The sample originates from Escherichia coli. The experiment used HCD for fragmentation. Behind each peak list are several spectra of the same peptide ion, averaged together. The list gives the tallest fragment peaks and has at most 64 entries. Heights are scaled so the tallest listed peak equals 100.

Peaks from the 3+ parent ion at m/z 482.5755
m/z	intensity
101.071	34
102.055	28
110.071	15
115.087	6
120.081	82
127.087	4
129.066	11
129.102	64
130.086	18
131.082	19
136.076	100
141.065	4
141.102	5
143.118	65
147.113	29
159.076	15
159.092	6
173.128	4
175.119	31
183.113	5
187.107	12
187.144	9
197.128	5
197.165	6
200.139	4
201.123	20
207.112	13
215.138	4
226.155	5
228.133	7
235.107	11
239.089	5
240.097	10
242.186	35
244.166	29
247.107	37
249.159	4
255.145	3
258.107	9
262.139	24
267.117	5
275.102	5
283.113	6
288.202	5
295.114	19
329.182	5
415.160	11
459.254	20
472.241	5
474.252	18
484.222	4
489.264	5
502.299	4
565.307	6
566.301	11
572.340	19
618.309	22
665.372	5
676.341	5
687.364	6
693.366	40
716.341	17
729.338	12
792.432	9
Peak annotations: y1 +K 147.113 | y2 +P 244.166 | y4 +TN 459.254 | y5 +L 572.340 | y6 +D 687.364 | b2 +LS 201.123 | b3 +Q 329.182 | y1-H2O 129.102 | y1-NH3 130.086 | y2-H2O 226.155 | b2-H2O 183.113 | a2 173.128 | imm Q 101.071 | imm E 102.055
Best candidate: LSQVDESDLTNPK
Est. probability: 90%
PTMs: none | Calculated monoisotopic mass: 1444.7046 Da | Matched intensity: 27% | Bond coverage: 7 of 12 | Protein: Lipopolysaccharide export system permease protein LptG (lptG, P0ADC6) | Protein's organism: Escherichia coli